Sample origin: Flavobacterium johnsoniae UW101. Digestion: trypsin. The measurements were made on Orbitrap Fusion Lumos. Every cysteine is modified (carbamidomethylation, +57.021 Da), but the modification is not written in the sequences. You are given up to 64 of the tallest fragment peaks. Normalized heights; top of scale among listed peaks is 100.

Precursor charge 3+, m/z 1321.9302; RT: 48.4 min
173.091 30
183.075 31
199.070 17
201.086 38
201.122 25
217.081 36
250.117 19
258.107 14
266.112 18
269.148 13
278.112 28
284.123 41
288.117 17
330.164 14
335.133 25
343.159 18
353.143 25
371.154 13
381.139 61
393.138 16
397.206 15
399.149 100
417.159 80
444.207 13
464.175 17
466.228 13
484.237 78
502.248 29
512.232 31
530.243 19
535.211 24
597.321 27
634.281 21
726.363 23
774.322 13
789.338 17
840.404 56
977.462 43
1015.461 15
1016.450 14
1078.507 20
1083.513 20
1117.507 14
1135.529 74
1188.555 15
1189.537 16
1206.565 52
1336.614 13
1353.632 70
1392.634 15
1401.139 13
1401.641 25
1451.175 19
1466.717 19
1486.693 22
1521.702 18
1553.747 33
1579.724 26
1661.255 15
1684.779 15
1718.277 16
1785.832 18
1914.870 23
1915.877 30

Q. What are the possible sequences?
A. EATDINYDAAVNYMLDHIETMSIFAGTHNELSSYK (near certain, 99%)

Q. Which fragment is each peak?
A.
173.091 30 a2
183.075 31 b2-H2O
199.070 17 TD-H2O internal
201.086 38 b2
201.122 25 SI internal
217.081 36 TD internal
250.117 19 NY-CO internal
258.107 14 DAA internal
266.112 18 none
269.148 13 none
278.112 28 NY internal
284.123 41 b3-H2O
288.117 17 ATD internal
330.164 14 TDI internal
335.133 25 none
343.159 18 DIN internal
353.143 25 none
371.154 13 none
381.139 61 none
393.138 16 NYD internal
397.206 15 y3
399.149 100 b4-H2O
417.159 80 b4
444.207 13 TDIN internal
464.175 17 NYDA internal
466.228 13 y4-H2O
484.237 78 y4
502.248 29 a5
512.232 31 b5-H2O
530.243 19 b5
535.211 24 none
597.321 27 y5
634.281 21 none
726.363 23 y6
774.322 13 none
789.338 17 b7-H2O
840.404 56 y7
977.462 43 y8
1015.461 15 none
1016.450 14 b18-H2O^2+
1078.507 20 y9
1083.513 20 none
1117.507 14 none
1135.529 74 y10
1188.555 15 y11-H2O
1189.537 16 y11-NH3
1206.565 52 y11
1336.614 13 y12-NH3
1353.632 70 y12
1392.634 15 y24-NH3^2+
1401.139 13 y24^2+
1401.641 25 y24^2+ 13C
1451.175 19 none
1466.717 19 y13
1486.693 22 none
1521.702 18 y27^2+
1553.747 33 y14
1579.724 26 none
1661.255 15 none
1684.779 15 y15
1718.277 16 none
1785.832 18 y16
1914.870 23 y17
1915.877 30 y17 13C

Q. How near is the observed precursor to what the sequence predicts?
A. The calculated m/z equals 1321.9399; accordingly, the error equals -7.3 ppm.

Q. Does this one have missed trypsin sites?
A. No missed cleavages.

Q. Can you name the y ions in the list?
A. y3, y4, y5, y6, y7, y8, y9, y10, y11, y12, y13, y14, y15, y16, y17, y24 and y27.

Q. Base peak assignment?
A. The ion observed at m/z 399.149 is b4-H2O. It represents the first 4 residues (EATD), charge 1+ after loss of water.